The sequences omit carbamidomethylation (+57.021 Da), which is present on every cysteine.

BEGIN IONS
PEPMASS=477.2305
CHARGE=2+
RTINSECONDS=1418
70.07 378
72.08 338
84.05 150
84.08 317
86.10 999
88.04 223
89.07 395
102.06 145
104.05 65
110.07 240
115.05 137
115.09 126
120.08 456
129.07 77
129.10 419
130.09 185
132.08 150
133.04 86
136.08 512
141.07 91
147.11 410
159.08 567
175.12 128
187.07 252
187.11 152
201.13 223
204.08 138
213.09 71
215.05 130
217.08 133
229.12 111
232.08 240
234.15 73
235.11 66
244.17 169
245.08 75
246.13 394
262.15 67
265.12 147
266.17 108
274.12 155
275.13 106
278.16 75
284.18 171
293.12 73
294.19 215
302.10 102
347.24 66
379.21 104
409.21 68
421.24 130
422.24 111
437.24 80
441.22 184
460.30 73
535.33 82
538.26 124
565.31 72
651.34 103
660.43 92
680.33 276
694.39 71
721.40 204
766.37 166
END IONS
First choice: SWDSVTMK
Assignment confidence: 0.75
Other candidates: n/a
Fragment matches:
imm(V) 72.08
imm(K-NH3) 84.08
imm(D) 88.04
imm(M) 104.05
y1-H2O 129.10
y1-NH3 130.09
y1 147.11
a2 246.13
b2 274.12
y2 278.16
y3 379.21
y5 565.31
y6 680.33

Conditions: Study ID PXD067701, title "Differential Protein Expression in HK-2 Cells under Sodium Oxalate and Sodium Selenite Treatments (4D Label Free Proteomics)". Sample: Homo sapiens. Sample details: strain: HK-2; material: cells; treatment: sodium oxalate. The protease here was trypsin. Acquired on Q Exactive with HCD.